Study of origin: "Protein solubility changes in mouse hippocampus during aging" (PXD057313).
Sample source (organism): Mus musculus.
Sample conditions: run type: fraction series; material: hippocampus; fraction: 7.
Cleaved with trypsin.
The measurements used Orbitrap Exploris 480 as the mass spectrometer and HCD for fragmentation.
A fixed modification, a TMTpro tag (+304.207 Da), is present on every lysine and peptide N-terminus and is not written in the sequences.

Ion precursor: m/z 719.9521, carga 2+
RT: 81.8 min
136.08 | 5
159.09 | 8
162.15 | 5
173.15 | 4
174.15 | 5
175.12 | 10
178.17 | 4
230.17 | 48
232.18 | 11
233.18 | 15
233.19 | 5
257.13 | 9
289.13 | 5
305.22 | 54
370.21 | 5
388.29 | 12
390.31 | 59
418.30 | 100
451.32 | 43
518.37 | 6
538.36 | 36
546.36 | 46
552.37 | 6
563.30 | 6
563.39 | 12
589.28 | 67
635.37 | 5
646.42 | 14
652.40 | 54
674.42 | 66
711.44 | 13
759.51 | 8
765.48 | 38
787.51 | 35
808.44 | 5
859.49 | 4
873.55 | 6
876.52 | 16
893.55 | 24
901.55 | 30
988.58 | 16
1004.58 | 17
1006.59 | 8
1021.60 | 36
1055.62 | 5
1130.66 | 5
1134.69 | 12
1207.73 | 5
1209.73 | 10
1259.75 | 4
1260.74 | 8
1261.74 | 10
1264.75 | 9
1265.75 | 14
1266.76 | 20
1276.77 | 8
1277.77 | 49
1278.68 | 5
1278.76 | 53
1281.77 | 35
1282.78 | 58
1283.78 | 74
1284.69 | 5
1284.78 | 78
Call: IQQLNSK (0.99)
PTMs: only the fixed ones
Chemical formula: C51[13C]14H113N13[15N]4O18
Explained intensity: 51%
Bonds covered: 6 of 6
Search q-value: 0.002
Order not fixed by the main ion series: none
Explained peaks: 257.13 [int(QQ)], 305.22 [intact tag], 370.21 [int(QQL)], 390.31 [a1], 418.30 [b1], 451.32 [y1], 518.37 [a2], 538.36 [y2], 546.36 [b2], 635.37 [y3-NH3], 646.42 [a3], 652.40 [y3], 674.42 [b3], 711.44 [prec-NH3 2+], 759.51 [a4], 765.48 [y4], 787.51 [b4], 873.55 [a5], 876.52 [y5-NH3], 893.55 [y5], 901.55 [b5], 988.58 [b6], 1004.58 [y6-NH3], 1021.60 [y6]